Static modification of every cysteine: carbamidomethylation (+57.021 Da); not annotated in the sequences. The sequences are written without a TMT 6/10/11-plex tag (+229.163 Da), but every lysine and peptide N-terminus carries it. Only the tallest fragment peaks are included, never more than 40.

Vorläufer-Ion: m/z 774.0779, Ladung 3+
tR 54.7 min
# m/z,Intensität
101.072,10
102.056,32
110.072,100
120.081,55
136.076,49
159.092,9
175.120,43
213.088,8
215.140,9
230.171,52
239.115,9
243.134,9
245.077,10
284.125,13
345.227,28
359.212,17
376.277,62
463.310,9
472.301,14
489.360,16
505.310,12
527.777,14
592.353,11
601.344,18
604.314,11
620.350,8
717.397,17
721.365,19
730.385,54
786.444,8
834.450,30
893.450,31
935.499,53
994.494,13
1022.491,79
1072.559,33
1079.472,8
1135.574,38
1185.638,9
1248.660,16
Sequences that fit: {"EIEEYELLHTLNFDAVR": 0.99}
PTMs: only the fixed ones
Elemental formula: C102[13C]4H163N24[15N]O33
Calculated monoisotopic mass: 2319.1950 Da
Precursor error: +7.3 ppm
Intensity explained: 79%
Bond coverage: 13 of 16
From protein: Phospholipid-transporting ATPase IG (ATP11C, Q8NB49)
Stretches of unproven order: N12-D14, A15-V16
Peaks accounted for:
mz,ion
175.12,y1
345.23,y3
721.37,y6
834.45,y7
935.50,y8
1072.56,y9
1185.64,y10
359.21,b1
472.30,b2
601.34,b3
730.39,b4
893.45,b5
1022.49,b6
1135.57,b7
1248.66,b8
527.78,y9-H2O++
994.49,a6
215.14,internal TL
239.12,internal HT
243.13,internal IE
102.06,E immonium
110.07,H immonium
120.08,F immonium
136.08,Y immonium
230.17,intact tag

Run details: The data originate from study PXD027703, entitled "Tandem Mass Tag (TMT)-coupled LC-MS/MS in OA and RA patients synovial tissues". Sample origin: Homo sapiens. Sample details: run type: fraction series; material: synovial tissue; mixed groups: rheumatoid arthritis pools and osteoarthritis pools; extract: high pH reversed-phase peptide fraction. Cleavage enzyme: trypsin. How were the spectra acquired? On Q Exactive, using HCD.